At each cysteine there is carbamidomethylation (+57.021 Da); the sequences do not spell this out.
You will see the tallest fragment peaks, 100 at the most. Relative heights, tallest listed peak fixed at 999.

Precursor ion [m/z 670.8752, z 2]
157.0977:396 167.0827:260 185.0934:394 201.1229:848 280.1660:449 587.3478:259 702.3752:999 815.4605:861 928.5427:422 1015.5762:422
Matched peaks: 702.3752 -> y6, 815.4605 -> y7, 201.1229 -> a2, 1015.5762 -> y9, 928.5427 -> y8, 157.0977 -> int(PS-28), 185.0934 -> int(PS), 167.0827 -> int(PS-18), 587.3478 -> y5
Match: DLPSIIDIDAIR
Confidence in the match: 90%
Mass error: +0.8 ppm
Intensity explained: 92%
Bonds covered: 5 of 11
Observed mass: 1339.736 Da

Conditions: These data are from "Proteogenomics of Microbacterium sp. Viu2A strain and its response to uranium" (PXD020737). Derived from Microbacterium sp. Conditions of this sample: strain: Viu2A. Digestion enzyme: trypsin. The peptides were measured on Q Exactive HF.